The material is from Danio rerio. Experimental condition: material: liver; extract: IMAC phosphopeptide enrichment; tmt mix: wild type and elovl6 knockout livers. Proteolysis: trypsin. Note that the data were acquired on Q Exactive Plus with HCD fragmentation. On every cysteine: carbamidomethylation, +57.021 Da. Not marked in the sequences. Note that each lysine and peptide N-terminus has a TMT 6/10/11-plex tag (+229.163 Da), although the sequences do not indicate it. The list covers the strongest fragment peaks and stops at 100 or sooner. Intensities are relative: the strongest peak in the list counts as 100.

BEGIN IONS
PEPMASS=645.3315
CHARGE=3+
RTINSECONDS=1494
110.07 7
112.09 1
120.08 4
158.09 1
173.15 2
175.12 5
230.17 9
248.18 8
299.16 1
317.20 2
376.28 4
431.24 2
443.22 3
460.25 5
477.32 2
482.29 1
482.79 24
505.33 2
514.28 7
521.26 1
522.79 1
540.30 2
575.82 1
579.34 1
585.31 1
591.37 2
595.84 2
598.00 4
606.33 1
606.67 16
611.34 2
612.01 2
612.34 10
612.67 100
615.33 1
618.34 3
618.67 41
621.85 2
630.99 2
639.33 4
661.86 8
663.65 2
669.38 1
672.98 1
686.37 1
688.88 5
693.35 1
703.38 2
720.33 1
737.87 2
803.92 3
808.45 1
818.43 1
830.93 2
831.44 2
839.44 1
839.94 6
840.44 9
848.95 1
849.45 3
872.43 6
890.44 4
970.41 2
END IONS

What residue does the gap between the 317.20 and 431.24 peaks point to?
A difference of 114.04 is observed; it matches asparagine (N), residue mass 114.04.

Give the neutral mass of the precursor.
First m/z − 1.00728, then × 3: 1932.973 Da.

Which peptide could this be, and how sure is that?
SNT[+79.9663]TAADFKPTSR [95%]

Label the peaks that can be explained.
112.09 immonium R-NH3, 120.08 immonium F, 158.09 y1-NH3, 175.12 y1, 230.17 tag ion, 317.20 b1, 431.24 b2, 443.22 y4-NH3, 460.25 y4, 482.79 y6 2+, 505.33 int. FK, 514.28 b3-H3PO4, 540.30 y7 2+, 575.82 y8 2+, 611.34 y9 2+, 612.67 prec-H3PO4 3+, 615.33 b4-H3PO4, 639.33 prec-H2O 3+, 661.86 y10 2+, 686.37 b5-H3PO4, 688.88 b9-H3PO4 2+, 703.38 y11-H3PO4 2+, 737.87 b9 2+, 872.43 b7-H3PO4, 970.41 b7

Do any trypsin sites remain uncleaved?
No site was missed.

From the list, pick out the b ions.
b1, b2, b7 and b9.